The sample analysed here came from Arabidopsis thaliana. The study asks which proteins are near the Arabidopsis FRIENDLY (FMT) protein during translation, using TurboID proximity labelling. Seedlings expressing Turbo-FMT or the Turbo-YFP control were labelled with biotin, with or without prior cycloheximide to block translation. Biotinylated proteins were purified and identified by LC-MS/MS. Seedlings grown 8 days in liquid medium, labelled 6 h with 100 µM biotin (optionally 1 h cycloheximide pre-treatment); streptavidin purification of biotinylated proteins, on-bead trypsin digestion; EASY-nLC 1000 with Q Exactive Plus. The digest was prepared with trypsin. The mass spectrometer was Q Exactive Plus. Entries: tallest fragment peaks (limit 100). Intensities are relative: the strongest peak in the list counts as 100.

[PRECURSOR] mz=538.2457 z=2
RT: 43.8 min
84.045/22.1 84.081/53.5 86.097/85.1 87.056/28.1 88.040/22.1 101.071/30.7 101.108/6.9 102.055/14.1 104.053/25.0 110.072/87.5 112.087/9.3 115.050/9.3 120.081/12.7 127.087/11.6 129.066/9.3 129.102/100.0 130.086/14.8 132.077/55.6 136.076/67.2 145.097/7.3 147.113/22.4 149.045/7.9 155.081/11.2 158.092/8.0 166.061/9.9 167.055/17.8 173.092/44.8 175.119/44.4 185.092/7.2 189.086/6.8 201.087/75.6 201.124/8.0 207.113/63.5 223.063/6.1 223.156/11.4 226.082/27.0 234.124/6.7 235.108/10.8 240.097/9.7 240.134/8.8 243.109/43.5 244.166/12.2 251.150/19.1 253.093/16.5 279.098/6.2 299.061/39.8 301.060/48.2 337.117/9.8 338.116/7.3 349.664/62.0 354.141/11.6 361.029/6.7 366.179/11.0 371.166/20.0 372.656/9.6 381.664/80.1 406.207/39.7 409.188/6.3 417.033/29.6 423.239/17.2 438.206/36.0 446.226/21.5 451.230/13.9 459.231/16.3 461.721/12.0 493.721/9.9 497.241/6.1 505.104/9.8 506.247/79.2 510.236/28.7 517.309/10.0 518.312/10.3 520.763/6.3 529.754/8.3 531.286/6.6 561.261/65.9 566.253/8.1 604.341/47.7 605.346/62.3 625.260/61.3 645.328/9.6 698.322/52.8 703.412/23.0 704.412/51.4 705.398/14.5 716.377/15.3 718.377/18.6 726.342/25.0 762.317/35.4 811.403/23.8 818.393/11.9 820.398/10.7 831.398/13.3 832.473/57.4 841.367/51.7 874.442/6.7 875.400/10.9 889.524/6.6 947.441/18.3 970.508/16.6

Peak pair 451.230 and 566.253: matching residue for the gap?
The match is aspartate (D): gap 115.023, residue mass 115.027.

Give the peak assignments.
175.12 is y1 +R; 409.19 is y3 +SM(ox); 510.24 is y4 +T; 625.26 is y5 +D; 762.32 is y6 +H; 381.66 is y6²⁺; 875.40 is y7 +L; 438.21 is y7²⁺; 201.09 is b2 +AE; 451.23 is b4 +LH; 566.25 is b5 +D; 158.09 is y1-NH3; 561.26 is y5-CH4SO; 698.32 is y6-CH4SO; 349.66 is y6-CH4SO²⁺; 372.66 is y6-H2O²⁺; 811.40 is y7-CH4SO; 406.21 is y7-CH4SO²⁺; 493.72 is y8-H2O²⁺; 173.09 is a2; 423.24 is a4; 506.25 is p-CH4SO²⁺; 354.14 is int. HDT; 366.18 is int. LHD; 84.05 is imm E-H2O; 86.10 is imm L/I; 88.04 is imm D; 102.06 is imm E; 104.05 is imm M; 110.07 is imm H; 112.09 is imm R-NH3

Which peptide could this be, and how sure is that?
AELHDTSM(ox)R (confidence 99%)